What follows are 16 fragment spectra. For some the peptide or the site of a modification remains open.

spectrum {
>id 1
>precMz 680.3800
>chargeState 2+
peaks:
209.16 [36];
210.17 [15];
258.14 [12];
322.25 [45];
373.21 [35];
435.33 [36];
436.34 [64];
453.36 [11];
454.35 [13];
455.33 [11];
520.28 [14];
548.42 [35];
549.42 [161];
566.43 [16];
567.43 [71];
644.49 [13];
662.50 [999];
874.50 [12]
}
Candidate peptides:
* SGIEVIQLFPEK (85%)
Backbone bonds with an ion: 4 of 11; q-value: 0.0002; Measured neutral mass: 1358.745 Da
Fragment matches: 373.21 = y(3), 520.28 = y(4), 874.50 = y(7), 258.14 = b(3)

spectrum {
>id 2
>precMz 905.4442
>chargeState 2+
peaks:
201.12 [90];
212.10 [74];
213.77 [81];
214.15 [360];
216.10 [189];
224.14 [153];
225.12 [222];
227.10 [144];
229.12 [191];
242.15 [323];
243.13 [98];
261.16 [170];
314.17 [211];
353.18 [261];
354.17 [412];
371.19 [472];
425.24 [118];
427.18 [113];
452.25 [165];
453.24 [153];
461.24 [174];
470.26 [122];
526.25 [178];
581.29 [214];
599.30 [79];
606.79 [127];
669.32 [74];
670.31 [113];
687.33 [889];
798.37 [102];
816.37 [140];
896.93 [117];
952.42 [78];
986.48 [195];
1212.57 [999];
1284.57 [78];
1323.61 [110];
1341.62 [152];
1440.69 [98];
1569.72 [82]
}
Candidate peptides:
* ALEVLEEEHLAENADK (40%)
Measured neutral mass: 1808.874 Da
Fragment matches: 1284.57 = y(11), 314.17 = b(3), 896.93 = prec-NH3 2+

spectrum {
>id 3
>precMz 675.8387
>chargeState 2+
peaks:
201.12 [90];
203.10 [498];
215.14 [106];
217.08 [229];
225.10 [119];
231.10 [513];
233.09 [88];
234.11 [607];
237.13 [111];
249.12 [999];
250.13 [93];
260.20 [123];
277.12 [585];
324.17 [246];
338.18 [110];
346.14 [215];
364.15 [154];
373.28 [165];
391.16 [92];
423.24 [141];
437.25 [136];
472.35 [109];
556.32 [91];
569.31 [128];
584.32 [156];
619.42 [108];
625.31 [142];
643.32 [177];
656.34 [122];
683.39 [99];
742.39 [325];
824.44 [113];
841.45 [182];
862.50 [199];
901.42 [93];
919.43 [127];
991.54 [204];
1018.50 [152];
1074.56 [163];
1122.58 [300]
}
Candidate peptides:
* FESAFLSHVVSQ (99%)
Backbone bonds with an ion: 7 of 11; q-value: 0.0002; Measured neutral mass: 1349.663 Da
Fragment matches: 234.11 = y(2), 569.31 = y(5), 656.34 = y(6), 1074.56 = y(10), 277.12 = b(2), 364.15 = b(3), 919.43 = b(8), 1018.50 = b(9), 217.08 = y(2)-NH3, 346.14 = b(3)-H2O, 901.42 = b(8)-H2O, 249.12 = a(2), 225.10 = SH internal, 324.17 = SHV internal, 423.24 = SHVV internal, 437.25 = LSHV internal

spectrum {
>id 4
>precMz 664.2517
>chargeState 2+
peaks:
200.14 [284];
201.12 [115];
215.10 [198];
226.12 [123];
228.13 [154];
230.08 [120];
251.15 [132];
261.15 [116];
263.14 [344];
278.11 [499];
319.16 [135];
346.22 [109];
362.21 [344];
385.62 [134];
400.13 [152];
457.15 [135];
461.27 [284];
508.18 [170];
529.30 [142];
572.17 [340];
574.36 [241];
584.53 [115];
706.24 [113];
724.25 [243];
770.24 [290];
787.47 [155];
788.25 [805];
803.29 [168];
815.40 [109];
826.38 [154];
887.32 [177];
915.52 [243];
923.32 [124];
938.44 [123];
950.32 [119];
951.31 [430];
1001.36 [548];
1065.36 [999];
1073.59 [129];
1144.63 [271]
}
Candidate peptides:
* DM[Oxidation]HGDSEYNIM (99%)
Backbone bonds with an ion: 6 of 10; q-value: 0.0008; Measured neutral mass: 1326.489 Da
Fragment matches: 263.14 = y(2), 400.13 = b(3), 457.15 = b(4), 572.17 = b(5), 788.25 = b(7), 951.31 = b(8), 1065.36 = b(9), 508.18 = b(5)-CH4SO, 724.25 = b(7)-CH4SO, 770.24 = b(7)-H2O, 385.62 = b(7)-H2O 2+, 887.32 = b(8)-CH4SO, 1001.36 = b(9)-CH4SO, 923.32 = a(8)

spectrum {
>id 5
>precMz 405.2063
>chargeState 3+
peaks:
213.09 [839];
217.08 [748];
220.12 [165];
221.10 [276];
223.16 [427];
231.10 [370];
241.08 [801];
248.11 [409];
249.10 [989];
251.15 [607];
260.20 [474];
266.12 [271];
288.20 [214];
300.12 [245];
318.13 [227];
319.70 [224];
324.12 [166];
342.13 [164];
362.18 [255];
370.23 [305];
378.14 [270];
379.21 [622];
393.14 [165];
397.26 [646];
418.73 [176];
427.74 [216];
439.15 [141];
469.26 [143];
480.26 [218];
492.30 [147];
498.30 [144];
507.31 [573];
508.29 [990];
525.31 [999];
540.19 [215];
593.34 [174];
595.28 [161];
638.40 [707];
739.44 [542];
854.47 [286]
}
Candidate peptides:
* EETDTIQHIK (99%)
Backbone bonds with an ion: 6 of 9; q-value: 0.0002; Measured neutral mass: 1212.597 Da
Fragment matches: 260.20 = y(2), 397.26 = y(3), 525.31 = y(4), 638.40 = y(5), 319.70 = y(5) 2+, 739.44 = y(6), 370.23 = y(6) 2+, 854.47 = y(7), 427.74 = y(7) 2+, 508.29 = y(4)-NH3, 418.73 = y(7)-H2O 2+, 469.26 = y(8)-H2O 2+, 241.08 = b(2)-H2O, 342.13 = b(3)-H2O, 231.10 = a(2), 217.08 = TD internal, 251.15 = HI internal, 300.12 = TDT-H2O internal, 318.13 = TDT internal, 379.21 = IQH internal, 480.26 = TIQH internal

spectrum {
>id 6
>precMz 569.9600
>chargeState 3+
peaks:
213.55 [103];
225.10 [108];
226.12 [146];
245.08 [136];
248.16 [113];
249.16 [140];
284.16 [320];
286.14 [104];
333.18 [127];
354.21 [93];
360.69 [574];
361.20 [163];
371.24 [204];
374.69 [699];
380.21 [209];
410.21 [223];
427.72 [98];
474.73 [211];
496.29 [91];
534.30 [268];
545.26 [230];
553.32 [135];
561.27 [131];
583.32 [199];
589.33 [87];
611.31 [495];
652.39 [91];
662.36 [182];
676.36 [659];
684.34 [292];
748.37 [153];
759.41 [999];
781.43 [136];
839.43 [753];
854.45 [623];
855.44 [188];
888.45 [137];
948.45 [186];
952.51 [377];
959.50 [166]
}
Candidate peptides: unassigned
Measured neutral mass: 1706.858 Da

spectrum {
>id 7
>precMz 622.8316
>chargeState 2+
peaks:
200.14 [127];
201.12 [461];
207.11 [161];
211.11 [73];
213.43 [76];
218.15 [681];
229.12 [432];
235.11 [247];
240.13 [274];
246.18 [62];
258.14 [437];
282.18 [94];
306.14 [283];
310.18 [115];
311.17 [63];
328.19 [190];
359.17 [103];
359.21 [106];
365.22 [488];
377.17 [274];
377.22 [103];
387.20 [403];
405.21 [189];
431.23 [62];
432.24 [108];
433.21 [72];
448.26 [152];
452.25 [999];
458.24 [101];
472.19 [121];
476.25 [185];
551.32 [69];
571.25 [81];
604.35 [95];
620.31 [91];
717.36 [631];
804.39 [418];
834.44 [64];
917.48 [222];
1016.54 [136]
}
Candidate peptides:
* EVVLSPGMGEVK (99%)
Backbone bonds with an ion: 7 of 11; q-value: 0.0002; Measured neutral mass: 1243.649 Da
Fragment matches: 246.18 = y(2), 432.24 = y(4), 620.31 = y(6), 717.36 = y(7), 804.39 = y(8), 917.48 = y(9), 1016.54 = y(10), 229.12 = b(2), 328.19 = b(3), 211.11 = b(2)-H2O, 310.18 = b(3)-H2O, 201.12 = a(2)

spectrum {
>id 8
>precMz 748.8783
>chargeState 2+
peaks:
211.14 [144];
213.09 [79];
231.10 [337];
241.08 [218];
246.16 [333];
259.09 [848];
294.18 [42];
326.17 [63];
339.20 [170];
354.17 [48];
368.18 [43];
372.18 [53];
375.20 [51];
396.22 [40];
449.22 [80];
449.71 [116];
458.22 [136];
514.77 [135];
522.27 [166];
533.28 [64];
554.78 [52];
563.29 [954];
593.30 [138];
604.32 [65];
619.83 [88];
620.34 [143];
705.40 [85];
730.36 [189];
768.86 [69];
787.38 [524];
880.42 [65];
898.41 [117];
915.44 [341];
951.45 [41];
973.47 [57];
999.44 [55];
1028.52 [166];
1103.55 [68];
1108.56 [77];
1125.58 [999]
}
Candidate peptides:
* EEIPLQGHAFEAR (99%)
Backbone bonds with an ion: 10 of 12; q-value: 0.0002; Measured neutral mass: 1495.742 Da
Fragment matches: 246.16 = y(2), 375.20 = y(3), 522.27 = y(4), 593.30 = y(5), 730.36 = y(6), 787.38 = y(7), 915.44 = y(8), 458.22 = y(8) 2+, 1028.52 = y(9), 514.77 = y(9) 2+, 1125.58 = y(10), 563.29 = y(10) 2+, 619.83 = y(11) 2+, 259.09 = b(2), 372.18 = b(3), 898.41 = y(8)-NH3, 449.22 = y(8)-H2O 2+, 449.71 = y(8)-NH3 2+, 1108.56 = y(10)-NH3, 554.78 = y(10)-NH3 2+, 241.08 = b(2)-H2O, 354.17 = b(3)-H2O, 231.10 = a(2), 339.20 = PLQ internal, 396.22 = PLQG internal, 533.28 = PLQGH internal, 604.32 = PLQGHA internal

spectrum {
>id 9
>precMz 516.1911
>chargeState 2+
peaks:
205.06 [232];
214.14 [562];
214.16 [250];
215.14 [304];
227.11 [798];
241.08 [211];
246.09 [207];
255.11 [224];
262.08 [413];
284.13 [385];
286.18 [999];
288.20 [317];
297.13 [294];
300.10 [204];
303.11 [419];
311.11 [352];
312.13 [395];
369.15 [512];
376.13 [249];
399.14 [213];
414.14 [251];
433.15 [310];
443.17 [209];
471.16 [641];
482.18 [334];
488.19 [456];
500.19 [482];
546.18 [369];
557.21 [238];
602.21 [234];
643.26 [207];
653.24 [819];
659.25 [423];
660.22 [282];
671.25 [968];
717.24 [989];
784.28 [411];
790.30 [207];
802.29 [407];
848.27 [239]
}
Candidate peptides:
* GGM[Oxidation]GGGMGGGMF (45%)
* GGMGGGM[Oxidation]GGGMF (20%)
Measured neutral mass: 1030.368 Da
Fragment matches, assuming the first: 297.13 = y(2), 376.13 = b(5), 433.15 = b(6), 255.11 = b(4)-CH4SO, 312.13 = b(5)-CH4SO, 369.15 = b(6)-CH4SO, 500.19 = b(7)-CH4SO, 546.18 = b(7)-H2O, 557.21 = b(8)-CH4SO, 660.22 = b(9)-H2O, 717.24 = b(10)-H2O, 848.27 = b(11)-H2O

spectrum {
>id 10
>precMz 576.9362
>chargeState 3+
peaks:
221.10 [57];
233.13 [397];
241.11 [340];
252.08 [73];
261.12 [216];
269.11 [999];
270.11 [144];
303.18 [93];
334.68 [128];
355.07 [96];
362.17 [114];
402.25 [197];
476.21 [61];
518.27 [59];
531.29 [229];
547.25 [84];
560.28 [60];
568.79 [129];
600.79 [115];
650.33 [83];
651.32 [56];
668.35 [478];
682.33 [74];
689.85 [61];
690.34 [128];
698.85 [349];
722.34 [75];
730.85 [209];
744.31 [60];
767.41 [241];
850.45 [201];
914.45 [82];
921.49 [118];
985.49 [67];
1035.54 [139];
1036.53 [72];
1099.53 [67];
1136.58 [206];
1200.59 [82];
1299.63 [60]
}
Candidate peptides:
* HMPYTNAM[Oxidation]VHEVQR (99%)
Backbone bonds with an ion: 11 of 13; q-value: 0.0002; Measured neutral mass: 1727.787 Da
Fragment matches: 303.18 = y(2), 402.25 = y(3), 531.29 = y(4), 668.35 = y(5), 334.68 = y(5) 2+, 767.41 = y(6), 914.45 = y(7), 985.49 = y(8), 1099.53 = y(9), 1200.59 = y(10), 600.79 = y(10) 2+, 682.33 = y(11) 2+, 730.85 = y(12) 2+, 269.11 = b(2), 744.31 = b(6), 650.33 = y(5)-H2O, 651.32 = y(5)-NH3, 850.45 = y(7)-CH4SO, 921.49 = y(8)-CH4SO, 1035.54 = y(9)-CH4SO, 1136.58 = y(10)-CH4SO, 698.85 = y(12)-CH4SO 2+, 722.34 = y(12)-NH3 2+, 241.11 = a(2), 362.17 = PYT internal, 547.25 = PYTNA internal

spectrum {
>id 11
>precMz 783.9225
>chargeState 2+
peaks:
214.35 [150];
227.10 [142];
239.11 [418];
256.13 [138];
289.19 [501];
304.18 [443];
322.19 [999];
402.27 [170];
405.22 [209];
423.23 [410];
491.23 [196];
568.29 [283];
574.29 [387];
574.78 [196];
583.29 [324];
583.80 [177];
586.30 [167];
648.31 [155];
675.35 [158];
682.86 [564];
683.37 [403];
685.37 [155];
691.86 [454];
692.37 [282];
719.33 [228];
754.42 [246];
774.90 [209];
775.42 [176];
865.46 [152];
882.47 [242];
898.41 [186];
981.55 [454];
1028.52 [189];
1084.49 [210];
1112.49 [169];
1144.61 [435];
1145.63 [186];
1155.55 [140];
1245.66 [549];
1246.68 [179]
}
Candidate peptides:
* AIHTYVQAGSHIAAK (99%)
Backbone bonds with an ion: 11 of 14; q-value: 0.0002; Measured neutral mass: 1565.830 Da
Fragment matches: 289.19 = y(3), 402.27 = y(4), 683.37 = y(7), 754.42 = y(8), 882.47 = y(9), 981.55 = y(10), 1144.61 = y(11), 1245.66 = y(12), 691.86 = y(13) 2+, 322.19 = b(3), 423.23 = b(4), 586.30 = b(5), 685.37 = b(6), 1028.52 = b(10), 583.29 = b(11) 2+, 675.35 = b(13) 2+, 865.46 = y(9)-NH3, 682.86 = y(13)-H2O 2+, 304.18 = b(3)-H2O, 405.22 = b(4)-H2O, 568.29 = b(5)-H2O, 574.29 = b(11)-H2O 2+, 574.78 = b(11)-NH3 2+, 775.42 = prec-NH3 2+

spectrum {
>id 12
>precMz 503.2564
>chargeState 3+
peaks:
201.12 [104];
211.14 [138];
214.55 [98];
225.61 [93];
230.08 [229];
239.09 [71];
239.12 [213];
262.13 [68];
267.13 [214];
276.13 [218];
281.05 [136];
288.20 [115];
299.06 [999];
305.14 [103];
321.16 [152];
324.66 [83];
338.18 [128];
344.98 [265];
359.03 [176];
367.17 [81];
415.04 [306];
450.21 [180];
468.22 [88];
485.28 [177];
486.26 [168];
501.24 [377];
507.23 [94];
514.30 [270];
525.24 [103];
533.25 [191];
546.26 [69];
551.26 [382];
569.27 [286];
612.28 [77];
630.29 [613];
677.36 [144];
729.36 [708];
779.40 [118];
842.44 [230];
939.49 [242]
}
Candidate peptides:
* HTQTTPLVEYYR (99%)
Backbone bonds with an ion: 8 of 11; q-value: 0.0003; Measured neutral mass: 1506.747 Da
Fragment matches: 338.18 = y(2), 501.24 = y(3), 630.29 = y(4), 729.36 = y(5), 842.44 = y(6), 939.49 = y(7), 367.17 = b(3), 468.22 = b(4), 569.27 = b(5), 779.40 = b(7), 321.16 = y(2)-NH3, 612.28 = y(4)-H2O, 450.21 = b(4)-H2O, 225.61 = b(4)-H2O 2+, 551.26 = b(5)-H2O, 276.13 = b(5)-H2O 2+, 324.66 = b(6)-H2O 2+

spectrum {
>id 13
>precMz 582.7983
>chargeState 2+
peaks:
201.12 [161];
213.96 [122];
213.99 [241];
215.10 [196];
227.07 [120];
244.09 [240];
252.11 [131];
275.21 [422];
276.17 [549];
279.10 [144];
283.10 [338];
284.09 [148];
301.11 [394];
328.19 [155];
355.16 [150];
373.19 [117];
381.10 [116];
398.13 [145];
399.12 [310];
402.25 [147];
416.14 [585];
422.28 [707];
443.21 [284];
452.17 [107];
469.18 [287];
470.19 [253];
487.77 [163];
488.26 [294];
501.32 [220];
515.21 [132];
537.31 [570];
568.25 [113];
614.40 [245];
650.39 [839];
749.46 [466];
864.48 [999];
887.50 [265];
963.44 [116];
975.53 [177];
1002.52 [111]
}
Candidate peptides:
* DGQDVLDFKK (99%)
Backbone bonds with an ion: 6 of 9; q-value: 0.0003; Measured neutral mass: 1163.582 Da
Fragment matches: 275.21 = y(2), 422.28 = y(3), 537.31 = y(4), 650.39 = y(5), 749.46 = y(6), 864.48 = y(7), 301.11 = b(3), 416.14 = b(4), 515.21 = b(5), 975.53 = y(8)-NH3, 487.77 = y(8)-H2O 2+, 488.26 = y(8)-NH3 2+, 283.10 = b(3)-H2O, 284.09 = b(3)-NH3, 398.13 = b(4)-H2O, 399.12 = b(4)-NH3, 276.17 = FK internal, 328.19 = DVL internal

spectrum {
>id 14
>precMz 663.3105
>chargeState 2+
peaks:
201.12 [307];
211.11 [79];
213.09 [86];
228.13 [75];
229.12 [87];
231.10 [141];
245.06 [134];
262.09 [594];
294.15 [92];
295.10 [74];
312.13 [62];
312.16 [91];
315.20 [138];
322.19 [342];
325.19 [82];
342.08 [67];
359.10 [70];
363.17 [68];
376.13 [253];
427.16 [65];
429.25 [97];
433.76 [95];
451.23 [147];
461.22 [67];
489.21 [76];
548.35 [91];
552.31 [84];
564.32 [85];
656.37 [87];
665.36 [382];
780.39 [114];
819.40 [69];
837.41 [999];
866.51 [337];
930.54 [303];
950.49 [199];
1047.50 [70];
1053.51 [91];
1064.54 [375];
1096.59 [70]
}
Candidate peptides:
* NM[Oxidation]NIGDTIEFR (99%)
Backbone bonds with an ion: 8 of 10; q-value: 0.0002; Measured neutral mass: 1324.606 Da
Fragment matches: 322.19 = y(2), 451.23 = y(3), 564.32 = y(4), 665.36 = y(5), 780.39 = y(6), 837.41 = y(7), 950.49 = y(8), 1064.54 = y(9), 262.09 = b(2), 376.13 = b(3), 489.21 = b(4), 819.40 = y(7)-H2O, 1047.50 = y(9)-NH3, 245.06 = b(2)-NH3, 312.13 = b(3)-CH4SO, 359.10 = b(3)-NH3, 461.22 = a(4)

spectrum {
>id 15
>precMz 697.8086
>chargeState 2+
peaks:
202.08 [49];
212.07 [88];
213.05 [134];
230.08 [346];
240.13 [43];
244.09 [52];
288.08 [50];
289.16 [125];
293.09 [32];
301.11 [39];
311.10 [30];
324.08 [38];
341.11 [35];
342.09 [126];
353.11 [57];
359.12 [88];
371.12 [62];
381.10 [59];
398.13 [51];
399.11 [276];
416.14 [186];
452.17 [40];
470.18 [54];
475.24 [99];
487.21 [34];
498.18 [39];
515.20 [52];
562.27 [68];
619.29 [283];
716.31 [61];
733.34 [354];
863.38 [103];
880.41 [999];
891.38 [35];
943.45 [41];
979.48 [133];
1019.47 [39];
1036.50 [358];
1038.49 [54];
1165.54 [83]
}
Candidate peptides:
* DNEGVFNGSWGGR (99%)
Backbone bonds with an ion: 9 of 12; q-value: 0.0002; Measured neutral mass: 1393.603 Da
Fragment matches: 289.16 = y(3), 475.24 = y(4), 562.27 = y(5), 619.29 = y(6), 733.34 = y(7), 880.41 = y(8), 979.48 = y(9), 1036.50 = y(10), 1165.54 = y(11), 230.08 = b(2), 359.12 = b(3), 416.14 = b(4), 515.20 = b(5), 716.31 = y(7)-NH3, 863.38 = y(8)-NH3, 1019.47 = y(10)-NH3, 212.07 = b(2)-H2O, 213.05 = b(2)-NH3, 341.11 = b(3)-H2O, 342.09 = b(3)-NH3, 398.13 = b(4)-H2O, 399.11 = b(4)-NH3, 498.18 = b(5)-NH3, 202.08 = a(2)

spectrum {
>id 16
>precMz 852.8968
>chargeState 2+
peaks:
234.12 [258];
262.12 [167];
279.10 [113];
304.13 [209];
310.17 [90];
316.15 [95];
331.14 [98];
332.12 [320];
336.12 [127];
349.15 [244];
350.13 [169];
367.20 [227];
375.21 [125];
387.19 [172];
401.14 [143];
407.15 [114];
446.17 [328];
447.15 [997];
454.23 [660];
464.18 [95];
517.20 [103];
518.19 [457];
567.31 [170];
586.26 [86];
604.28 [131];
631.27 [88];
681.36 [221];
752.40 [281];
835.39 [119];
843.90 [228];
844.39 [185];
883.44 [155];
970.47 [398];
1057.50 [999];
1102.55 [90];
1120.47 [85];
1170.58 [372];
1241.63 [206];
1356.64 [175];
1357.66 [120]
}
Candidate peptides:
* QGYDALSSMANISGYK (99%)
Backbone bonds with an ion: 12 of 15; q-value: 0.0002; Measured neutral mass: 1703.779 Da
Fragment matches: 310.17 = y(2), 367.20 = y(3), 454.23 = y(4), 567.31 = y(5), 681.36 = y(6), 752.40 = y(7), 883.44 = y(8), 970.47 = y(9), 1057.50 = y(10), 1170.58 = y(11), 1241.63 = y(12), 1356.64 = y(13), 349.15 = b(3), 464.18 = b(4), 331.14 = b(3)-H2O, 332.12 = b(3)-NH3, 446.17 = b(4)-H2O, 447.15 = b(4)-NH3, 517.20 = b(5)-H2O, 518.19 = b(5)-NH3, 631.27 = b(6)-NH3, 1120.47 = b(11)-H2O, 843.90 = prec-H2O 2+, 844.39 = prec-NH3 2+, 279.10 = YD internal, 336.12 = GYD internal, 387.19 = DALS internal

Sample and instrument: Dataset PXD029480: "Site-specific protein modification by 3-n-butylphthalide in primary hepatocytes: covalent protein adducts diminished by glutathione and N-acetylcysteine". organism=Rattus norvegicus. The study compares the hepatotoxicity of 3-n-butylphthalide and its major metabolites in primary human and rat hepatocytes, and maps covalent protein adducts formed by the reactive metabolite 3-OH-NBP. It also tests whether glutathione or N-acetylcysteine reduces these adducts. The single deposited run appears to be a control sample from rat hepatocytes. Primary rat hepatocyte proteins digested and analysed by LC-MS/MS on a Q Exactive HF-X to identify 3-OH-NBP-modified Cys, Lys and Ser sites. Protease for the digest: trypsin. The mass spectrometer used for acquisition was Q Exactive HF-X.